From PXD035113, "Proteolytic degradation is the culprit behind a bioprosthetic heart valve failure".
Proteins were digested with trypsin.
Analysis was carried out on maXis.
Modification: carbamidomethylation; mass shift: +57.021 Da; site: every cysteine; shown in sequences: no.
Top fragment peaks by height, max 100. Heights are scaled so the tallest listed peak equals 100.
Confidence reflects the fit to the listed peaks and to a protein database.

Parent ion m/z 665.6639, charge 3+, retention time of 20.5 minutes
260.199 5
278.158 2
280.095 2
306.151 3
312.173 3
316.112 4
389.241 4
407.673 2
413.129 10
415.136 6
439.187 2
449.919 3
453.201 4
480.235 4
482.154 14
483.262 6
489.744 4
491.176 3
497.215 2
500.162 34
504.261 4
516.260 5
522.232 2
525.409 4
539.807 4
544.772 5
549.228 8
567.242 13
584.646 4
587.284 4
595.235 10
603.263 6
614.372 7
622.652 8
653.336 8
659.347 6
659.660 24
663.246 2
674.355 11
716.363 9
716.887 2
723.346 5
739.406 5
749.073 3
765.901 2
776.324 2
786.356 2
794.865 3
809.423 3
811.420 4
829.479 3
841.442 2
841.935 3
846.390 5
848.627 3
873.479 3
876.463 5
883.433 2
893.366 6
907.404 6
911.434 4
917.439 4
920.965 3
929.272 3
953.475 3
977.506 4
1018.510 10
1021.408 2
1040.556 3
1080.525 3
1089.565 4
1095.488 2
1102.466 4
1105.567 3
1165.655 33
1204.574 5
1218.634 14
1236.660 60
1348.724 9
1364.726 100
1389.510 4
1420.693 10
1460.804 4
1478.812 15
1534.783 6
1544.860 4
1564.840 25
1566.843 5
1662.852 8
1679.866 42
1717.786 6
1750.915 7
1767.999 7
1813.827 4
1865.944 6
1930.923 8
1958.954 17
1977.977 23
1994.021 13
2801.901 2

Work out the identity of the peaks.
| m/z | ion |
|---|---|
| 260.199 | y2 +LK |
| 389.241 | y3 +E |
| 504.261 | y4 +D |
| 809.423 | y7 +PHA |
| 483.262 | y8(2+) +R |
| 539.807 | y9(2+) +L |
| 1165.655 | y10 +S |
| 1236.660 | y11 +A |
| 1364.726 | y12 +Q |
| 739.406 | y13(2+) +L |
| 1564.840 | y14 +S |
| 1679.866 | y15 +D |
| 1750.915 | y16 +A |
| 1865.944 | y17 +N[Deamidated] |
| 622.652 | y17(3+) |
| 316.112 | b3 +EN[Deamidated]A |
| 1420.693 | b13 |
| 674.355 | y12-NH3(2+) |
| 1460.804 | y13-NH3 |
| 1662.852 | y15-NH3 |
| 413.129 | b4-H2O |
| 500.162 | b5-H2O |
| 794.865 | b15-H2O(2+) |
| 1717.786 | b16-H2O |
| 659.660 | precursor-H2O(3+) |

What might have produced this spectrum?
EN[Deamidated]ADSLQASLRPHADELK
Est. probability: 0.90